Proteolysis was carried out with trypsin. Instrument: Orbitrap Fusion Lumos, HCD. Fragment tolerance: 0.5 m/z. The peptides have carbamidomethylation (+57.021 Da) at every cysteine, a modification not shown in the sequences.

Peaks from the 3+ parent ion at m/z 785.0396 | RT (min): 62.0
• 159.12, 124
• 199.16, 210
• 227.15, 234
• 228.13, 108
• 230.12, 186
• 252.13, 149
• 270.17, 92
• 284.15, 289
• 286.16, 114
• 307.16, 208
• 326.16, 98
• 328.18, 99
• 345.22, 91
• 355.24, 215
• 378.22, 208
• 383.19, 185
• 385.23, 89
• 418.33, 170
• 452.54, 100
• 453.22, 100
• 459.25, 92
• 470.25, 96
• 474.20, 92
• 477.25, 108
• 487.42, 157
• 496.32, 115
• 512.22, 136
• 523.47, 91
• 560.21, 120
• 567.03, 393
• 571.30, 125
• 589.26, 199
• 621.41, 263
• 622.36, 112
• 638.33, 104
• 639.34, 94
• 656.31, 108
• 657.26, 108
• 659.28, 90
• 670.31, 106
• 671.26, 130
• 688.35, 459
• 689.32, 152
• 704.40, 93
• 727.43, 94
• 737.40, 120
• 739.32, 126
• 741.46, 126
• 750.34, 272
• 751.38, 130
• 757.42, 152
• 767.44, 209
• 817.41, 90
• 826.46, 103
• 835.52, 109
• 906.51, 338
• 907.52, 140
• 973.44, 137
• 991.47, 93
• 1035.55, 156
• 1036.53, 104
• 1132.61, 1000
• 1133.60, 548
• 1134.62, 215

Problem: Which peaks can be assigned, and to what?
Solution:
307.16,y2
378.22,y3
477.25,y4
621.41,y6
750.34,y7
906.51,y9
1035.55,y10
1132.61,y11
567.03,y11^2
230.12,b2
345.22,b3
474.20,b4
589.26,b5
688.35,b6
835.52,b7
459.25,y4-H2O
328.18,b3-NH3
571.30,b5-H2O
670.31,b6-H2O
671.26,b6-NH3
817.41,b7-H2O
991.47,b9-H2O
622.36,y6 M+1
689.32,b6 M+1
751.38,y7 M+1
907.52,y9 M+1
1036.53,y10 M+1
1133.60,y11 M+1

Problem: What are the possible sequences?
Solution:
1) TQDEDVFSSLVPEGVEGSVACK [99%]

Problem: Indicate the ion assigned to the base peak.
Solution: The peak at m/z 1132.61 is assigned to y11, which represents the last 11 residues (PEGVEGSVACK), charge 1+.

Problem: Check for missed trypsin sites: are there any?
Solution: Missed cleavages: none.

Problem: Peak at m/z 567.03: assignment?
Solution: Peak m/z 567.03 -> y11^2: the last 11 residues (PEGVEGSVACK), charge 2+.